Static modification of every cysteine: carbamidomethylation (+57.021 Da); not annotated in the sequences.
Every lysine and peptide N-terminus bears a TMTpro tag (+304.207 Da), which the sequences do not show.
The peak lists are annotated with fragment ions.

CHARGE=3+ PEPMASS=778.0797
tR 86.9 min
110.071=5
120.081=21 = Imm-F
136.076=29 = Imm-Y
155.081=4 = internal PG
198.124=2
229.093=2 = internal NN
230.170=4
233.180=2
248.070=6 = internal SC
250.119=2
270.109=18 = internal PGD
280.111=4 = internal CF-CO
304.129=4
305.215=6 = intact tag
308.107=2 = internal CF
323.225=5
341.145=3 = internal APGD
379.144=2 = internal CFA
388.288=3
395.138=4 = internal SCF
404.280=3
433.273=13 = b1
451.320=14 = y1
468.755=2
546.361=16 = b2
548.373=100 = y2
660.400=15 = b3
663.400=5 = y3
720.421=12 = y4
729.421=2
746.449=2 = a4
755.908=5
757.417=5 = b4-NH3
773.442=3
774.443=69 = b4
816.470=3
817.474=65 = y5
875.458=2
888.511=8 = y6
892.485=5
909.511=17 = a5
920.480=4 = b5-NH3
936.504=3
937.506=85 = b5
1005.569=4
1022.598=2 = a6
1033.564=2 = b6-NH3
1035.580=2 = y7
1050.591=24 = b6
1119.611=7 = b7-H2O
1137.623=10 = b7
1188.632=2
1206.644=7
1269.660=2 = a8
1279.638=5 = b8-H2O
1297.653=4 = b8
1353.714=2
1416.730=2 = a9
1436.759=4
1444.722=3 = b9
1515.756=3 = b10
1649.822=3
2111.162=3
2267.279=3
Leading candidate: QINNYISCFAPGDPK
Conf.: 99%
PTMs: only the fixed ones; Theoretical neutral mass: 2331.2178 Da; Share of listed intensity explained: 88%; Cleavages seen: 14 of 14; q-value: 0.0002; From protein: Dedicator of cytokinesis 9 (Dock9, F1LSM8); Location: 1042-1056; Taxon: Rattus norvegicus; Residues the ladder does not order: none

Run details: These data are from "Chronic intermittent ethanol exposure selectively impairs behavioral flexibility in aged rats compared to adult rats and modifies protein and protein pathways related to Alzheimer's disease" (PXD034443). Derived from Rattus norvegicus. Conditions of this sample: material: hippocampus; time: young adult (8 weeks old at start); tmt mix: ethanol gavage and water gavage rats; fraction: 9. The proteins underwent trypsin digestion. Acquisition was done on Q Exactive HF.